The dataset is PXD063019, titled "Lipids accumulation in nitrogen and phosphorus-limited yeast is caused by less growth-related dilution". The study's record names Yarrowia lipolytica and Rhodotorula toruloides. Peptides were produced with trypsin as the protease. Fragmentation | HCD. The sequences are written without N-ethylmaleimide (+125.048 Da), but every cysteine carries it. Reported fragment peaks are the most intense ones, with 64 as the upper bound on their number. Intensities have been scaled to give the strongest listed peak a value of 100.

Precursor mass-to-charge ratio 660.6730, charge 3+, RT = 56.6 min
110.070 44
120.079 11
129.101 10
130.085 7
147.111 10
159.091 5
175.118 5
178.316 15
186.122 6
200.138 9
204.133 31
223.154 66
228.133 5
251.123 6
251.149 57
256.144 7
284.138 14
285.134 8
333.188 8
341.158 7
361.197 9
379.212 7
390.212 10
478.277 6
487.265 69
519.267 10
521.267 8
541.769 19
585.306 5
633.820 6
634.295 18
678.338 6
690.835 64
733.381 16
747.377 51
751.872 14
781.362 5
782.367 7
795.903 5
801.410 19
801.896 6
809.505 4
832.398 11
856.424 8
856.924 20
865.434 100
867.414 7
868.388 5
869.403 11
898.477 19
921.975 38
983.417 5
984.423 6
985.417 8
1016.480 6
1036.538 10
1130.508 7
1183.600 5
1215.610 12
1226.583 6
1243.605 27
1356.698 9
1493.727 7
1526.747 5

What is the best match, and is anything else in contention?
HIQVFGERDPSNIPWGK - 99%

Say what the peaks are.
[(147.111, "y1 +K"), (204.133, "y2 +G"), (390.212, "y3 +W"), (487.265, "y4 +P"), (898.477, "y8"), (585.306, "y10²⁺ +RD"), (678.338, "y12²⁺ +GE"), (751.872, "y13²⁺ +F"), (865.434, "y15²⁺ +QV"), (921.975, "y16²⁺ +I"), (251.149, "b2 +HI"), (379.212, "b3 +Q"), (478.277, "b4 +V"), (541.769, "b9²⁺"), (690.835, "b12²⁺ +PSN"), (747.377, "b13²⁺ +I"), (795.903, "b14²⁺ +P"), (129.101, "y1-H2O"), (130.085, "y1-NH3"), (186.122, "y2-H2O"), (856.424, "y15-H2O²⁺"), (856.924, "y15-NH3²⁺"), (361.197, "b3-H2O"), (223.154, "a2"), (256.144, "PW-CO internal"), (284.138, "PW internal"), (341.158, "PWG internal"), (110.070, "imm. H"), (120.079, "imm. F"), (159.091, "imm. W")]
Probably mixed in: NLSHAIDNEDSFDWTGR, 3+, precursor 659.63. Ions: y1 175.118, b2 228.133, y3 333.188, y4 519.267, y5 634.295, y6 781.362, y7 868.388, y8 983.417